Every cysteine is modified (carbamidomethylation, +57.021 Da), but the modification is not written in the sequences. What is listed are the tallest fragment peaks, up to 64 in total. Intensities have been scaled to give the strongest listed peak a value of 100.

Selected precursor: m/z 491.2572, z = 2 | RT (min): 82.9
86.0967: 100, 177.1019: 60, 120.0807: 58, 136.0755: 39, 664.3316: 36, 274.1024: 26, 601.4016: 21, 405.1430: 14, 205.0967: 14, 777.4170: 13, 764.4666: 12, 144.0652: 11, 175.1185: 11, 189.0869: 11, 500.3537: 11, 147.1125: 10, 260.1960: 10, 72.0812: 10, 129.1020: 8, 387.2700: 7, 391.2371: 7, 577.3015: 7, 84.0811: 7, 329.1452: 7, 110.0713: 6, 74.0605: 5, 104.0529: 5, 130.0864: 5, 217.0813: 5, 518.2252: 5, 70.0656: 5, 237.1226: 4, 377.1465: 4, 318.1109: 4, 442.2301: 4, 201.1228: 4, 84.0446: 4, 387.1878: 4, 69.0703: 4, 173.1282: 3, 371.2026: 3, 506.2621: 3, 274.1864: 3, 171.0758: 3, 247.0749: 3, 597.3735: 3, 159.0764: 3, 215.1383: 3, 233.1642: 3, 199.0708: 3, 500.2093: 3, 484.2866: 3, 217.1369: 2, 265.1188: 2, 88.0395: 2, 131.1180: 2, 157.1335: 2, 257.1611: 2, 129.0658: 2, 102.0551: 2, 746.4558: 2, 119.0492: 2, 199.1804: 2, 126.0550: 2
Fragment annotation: 147.1125 y1 | 260.1960 y2 | 391.2371 y3 | 506.2621 y4 | 577.3015 y5 | 664.3316 y6 | 777.4170 y7 | 205.0967 b2 | 129.1020 y1-H2O | 130.0864 y1-NH3 | 177.1019 a2 | 159.0764 internal-SA | 173.1282 internal-IS-CO | 201.1228 internal-IS | 247.0749 internal-DM | 274.1024 internal-SAD | 318.1109 internal-ADM | 387.1878 internal-ISAD | 405.1430 internal-SADM | 84.0811 imm K-NH3 | 86.0967 imm L/I | 88.0395 imm D | 104.0529 imm M | 120.0807 imm F
Possible peptides:
1) GFISADMIK: 0.99
Chemical formula: C44H72N10O13S
Calculated monoisotopic mass: 980.5001 Da
Precursor error: -0.3 ppm
Matched intensity: 64%
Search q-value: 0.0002
Protein match: NADH-cytochrome b5 reductase (MEDL_24810, A0A8S3RX71)
Residues: 256-264
Protein's organism: Mytilus edulis
Observed mass: 980.500 Da
Residues whose order the peaks leave open: G1-F2

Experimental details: The sample analysed here came from Mytilus edulis. For digestion, trypsin was used. Instrument of acquisition: Q Exactive.